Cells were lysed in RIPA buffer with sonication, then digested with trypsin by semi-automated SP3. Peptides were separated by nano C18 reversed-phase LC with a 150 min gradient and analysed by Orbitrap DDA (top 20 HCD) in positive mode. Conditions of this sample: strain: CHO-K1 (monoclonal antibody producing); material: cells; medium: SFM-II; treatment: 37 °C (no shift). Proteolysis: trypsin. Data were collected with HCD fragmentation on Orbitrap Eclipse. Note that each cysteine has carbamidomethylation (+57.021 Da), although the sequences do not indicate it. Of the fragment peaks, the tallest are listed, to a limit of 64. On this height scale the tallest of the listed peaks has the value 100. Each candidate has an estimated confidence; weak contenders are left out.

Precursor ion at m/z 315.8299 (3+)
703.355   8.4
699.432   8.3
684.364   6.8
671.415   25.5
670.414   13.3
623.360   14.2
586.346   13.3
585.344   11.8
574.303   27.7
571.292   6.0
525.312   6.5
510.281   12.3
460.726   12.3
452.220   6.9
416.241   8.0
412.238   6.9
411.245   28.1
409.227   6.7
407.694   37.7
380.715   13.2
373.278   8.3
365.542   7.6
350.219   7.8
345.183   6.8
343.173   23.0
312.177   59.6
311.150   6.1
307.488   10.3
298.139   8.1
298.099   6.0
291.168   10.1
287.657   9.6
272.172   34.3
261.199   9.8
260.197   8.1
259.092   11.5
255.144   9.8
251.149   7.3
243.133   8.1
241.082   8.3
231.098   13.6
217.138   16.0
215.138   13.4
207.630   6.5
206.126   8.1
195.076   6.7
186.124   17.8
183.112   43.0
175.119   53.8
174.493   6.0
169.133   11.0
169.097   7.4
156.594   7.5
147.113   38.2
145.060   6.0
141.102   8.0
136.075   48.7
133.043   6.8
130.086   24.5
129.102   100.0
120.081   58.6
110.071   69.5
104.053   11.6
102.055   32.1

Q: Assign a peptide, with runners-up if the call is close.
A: IEEYVHR
Reliability: 95%
Alternatives: -

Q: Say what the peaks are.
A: 102.055 is Imm-E; 110.071 is Imm-H; 136.075 is Imm-Y; 156.594 is y2²⁺; 175.119 is y1; 206.126 is y3²⁺; 215.138 is a2; 243.133 is b2; 287.657 is y4²⁺; 312.177 is y2; 343.173 is y5-H2O²⁺; 407.694 is y6-H2O²⁺; 411.245 is y3; 574.303 is y4; 703.355 is y5

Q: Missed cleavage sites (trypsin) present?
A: Count: 0.